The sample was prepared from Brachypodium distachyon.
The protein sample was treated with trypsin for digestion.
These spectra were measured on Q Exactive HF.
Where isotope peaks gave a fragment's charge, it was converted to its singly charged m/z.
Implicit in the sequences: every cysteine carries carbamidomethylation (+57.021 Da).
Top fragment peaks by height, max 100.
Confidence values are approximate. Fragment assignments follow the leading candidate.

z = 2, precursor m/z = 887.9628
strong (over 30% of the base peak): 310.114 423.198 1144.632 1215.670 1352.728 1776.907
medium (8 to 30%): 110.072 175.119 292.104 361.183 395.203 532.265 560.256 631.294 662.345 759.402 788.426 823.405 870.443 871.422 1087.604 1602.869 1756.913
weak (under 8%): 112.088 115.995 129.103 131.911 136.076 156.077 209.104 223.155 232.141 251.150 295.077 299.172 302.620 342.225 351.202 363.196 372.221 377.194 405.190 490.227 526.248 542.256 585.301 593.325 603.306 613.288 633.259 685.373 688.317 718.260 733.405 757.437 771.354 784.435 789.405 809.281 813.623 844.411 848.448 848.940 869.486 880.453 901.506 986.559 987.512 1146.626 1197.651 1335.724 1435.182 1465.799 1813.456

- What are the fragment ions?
  - 175.12: y1 +R
- 361.18: y3 +GE
- 490.23: y4 +E
- 603.31: y5 +L
- 788.43: y7 +GK
- 986.56: y9 +VV
- 1087.60: y10 +T
- 1144.63: y11 +G
- 1215.67: y12 +A
- 1352.73: y13 +H
- 1465.80: y14 +I
- 733.41: y14++
- 1602.87: y15 +H
- 310.11: b3 +GDH
- 423.20: b4 +I
- 560.26: b5 +H
- 631.29: b6 +A
- 688.32: b7 +G
- 987.51: b10 +TVV
- 585.30: y5-H2O
- 869.49: y8-H2O
- 1197.65: y12-H2O
- 292.10: b3-H2O
- 405.19: b4-H2O
- 613.29: b6-H2O
- 771.35: b8-H2O
- 395.20: a4
- 532.27: a5
- 209.10: int. HA
- 223.16: int. HI-CO
- 251.15: int. HI
- 110.07: imm. H
- 112.09: imm. R-NH3

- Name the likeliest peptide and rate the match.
  1) GDHIHAGTVVGKLEGER	99%

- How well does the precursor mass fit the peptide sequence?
  The calculated value is m/z 887.9634, and the resulting error is -0.6 ppm.

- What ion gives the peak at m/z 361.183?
  m/z 361.183 = y3; the last 3 residues (GER), charge 1+.

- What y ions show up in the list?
  y1, y3, y4, y5, y7, y9, y10, y11, y12, y13, y14 and y15.

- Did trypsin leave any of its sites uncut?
  The number of missed sites is 1: after K12.